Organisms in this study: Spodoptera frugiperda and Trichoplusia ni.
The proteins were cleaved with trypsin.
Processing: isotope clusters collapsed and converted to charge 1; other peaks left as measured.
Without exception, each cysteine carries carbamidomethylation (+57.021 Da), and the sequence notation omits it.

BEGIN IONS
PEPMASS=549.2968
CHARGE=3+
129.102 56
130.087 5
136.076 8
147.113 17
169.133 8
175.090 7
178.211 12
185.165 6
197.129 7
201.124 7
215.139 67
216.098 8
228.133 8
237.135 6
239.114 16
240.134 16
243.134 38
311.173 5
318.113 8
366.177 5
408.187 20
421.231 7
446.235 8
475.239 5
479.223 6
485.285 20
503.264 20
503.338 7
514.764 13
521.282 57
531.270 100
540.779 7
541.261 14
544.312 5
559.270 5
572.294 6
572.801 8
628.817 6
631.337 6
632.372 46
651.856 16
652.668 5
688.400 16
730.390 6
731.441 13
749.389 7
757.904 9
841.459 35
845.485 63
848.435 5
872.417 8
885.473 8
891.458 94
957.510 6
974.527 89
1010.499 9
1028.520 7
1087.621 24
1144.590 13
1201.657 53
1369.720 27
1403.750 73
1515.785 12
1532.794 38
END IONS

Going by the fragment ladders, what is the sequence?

The precursor ion at m/z 549.2968 carries charge 3+, so its neutral mass is 1644.869 Da.

y fragments, read from the C-terminus, starting with one water and one proton (19.018):
y1 147.113: +128.095 = K
y(n) 632.372: +485.259 = a stretch of undetermined residues
y(n) 731.441: +99.069 = V
y(n) 845.485: +114.044 = N
y(n) 974.527: +129.042 = E
y(n) 1087.621: +113.094 = L/I
y(n) 1201.657: +114.036 = N
y(n) 1403.750: +202.093 = possibly A + M, or T + T (order not shown)
y(n) 1532.794: +129.044 = E
Going from the last y ion to the whole peptide (MH+): 113.08 = L/I

b series, read from the N-terminus, beginning at a proton (1.007):
b2 243.134: +242.127 = possibly E + L/I, or K + N (order not shown)
b(n) 559.270: +316.136 = possibly C(+57.02) + R (order not shown)

From these steps alone: LE{202.093}NLENV{485.259}K. Leu and Ile weigh the same, so both are written L.

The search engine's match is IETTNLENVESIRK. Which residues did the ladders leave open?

- TT: calculated 202.095, observed 202.093
- ESIR: calculated 485.260, observed 485.259
The whole peptide comes to 1644.868 Da, against 1644.869 measured.

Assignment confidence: 99%
Ion assignments:
129.10  y1-H2O
130.09  y1-NH3
147.11  y1
201.12  SI internal
215.14  a2
216.10  TN internal
228.13  NL internal
243.13  b2
541.26  b5-H2O
544.31  y9++
559.27  b5
632.37  y5
651.86  y11++
731.44  y6
757.90  y13-H2O++
845.49  y7
957.51  y8-NH3
974.53  y8
1087.62  y9
1201.66  y10
1403.75  y12
1515.79  y13-NH3
1532.79  y13